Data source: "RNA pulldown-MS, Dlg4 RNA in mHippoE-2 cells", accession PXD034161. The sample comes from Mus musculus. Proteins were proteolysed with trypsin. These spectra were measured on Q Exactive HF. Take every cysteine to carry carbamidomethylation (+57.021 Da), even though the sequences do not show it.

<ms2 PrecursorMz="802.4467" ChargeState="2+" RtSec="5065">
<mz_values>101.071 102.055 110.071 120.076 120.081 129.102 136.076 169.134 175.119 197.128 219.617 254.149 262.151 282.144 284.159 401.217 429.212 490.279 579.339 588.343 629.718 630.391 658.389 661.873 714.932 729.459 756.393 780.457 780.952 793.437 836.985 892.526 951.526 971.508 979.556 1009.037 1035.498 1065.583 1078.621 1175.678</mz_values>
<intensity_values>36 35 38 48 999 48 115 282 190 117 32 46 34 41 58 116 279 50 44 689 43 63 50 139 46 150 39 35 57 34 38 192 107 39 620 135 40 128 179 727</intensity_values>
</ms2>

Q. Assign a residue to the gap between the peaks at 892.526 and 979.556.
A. The residue matching the gap of 87.030 is serine (S), residue mass 87.032.

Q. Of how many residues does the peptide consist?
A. 14 residues in total.

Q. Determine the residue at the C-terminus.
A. R (arginine).

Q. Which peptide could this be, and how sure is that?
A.
1) [Gln->pyro-Glu]-QGIFPVSYVEVVKR (99%)

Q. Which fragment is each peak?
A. 101.07: imm Q | 102.06: imm E | 120.08: imm F | 136.08: imm Y | 169.13: int. PV-CO | 175.12: y(1) | 197.13: int. PV | 254.15: a(3) | 282.14: b(3) | 284.16: int. PVS | 401.22: a(4) | 429.21: b(4) | 490.28: y(8)^2 | 579.34: y(10)-H2O^2 | 588.34: y(10)^2 | 630.39: y(5) | 661.87: y(11)^2 | 729.46: y(6) | 793.44: parent-H2O^2 | 892.53: y(7) | 979.56: y(8) | 1078.62: y(9) | 1175.68: y(10)

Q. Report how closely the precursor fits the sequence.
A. From the calculated m/z, 802.4458, an error of +1.2 ppm follows.

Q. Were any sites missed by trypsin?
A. Yes, 1; the enzyme did not cut after K13.

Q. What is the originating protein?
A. Sorbin and SH3 domain-containing protein 2 (Sorbs2, Q3UTJ2), residues 1066 to 1079.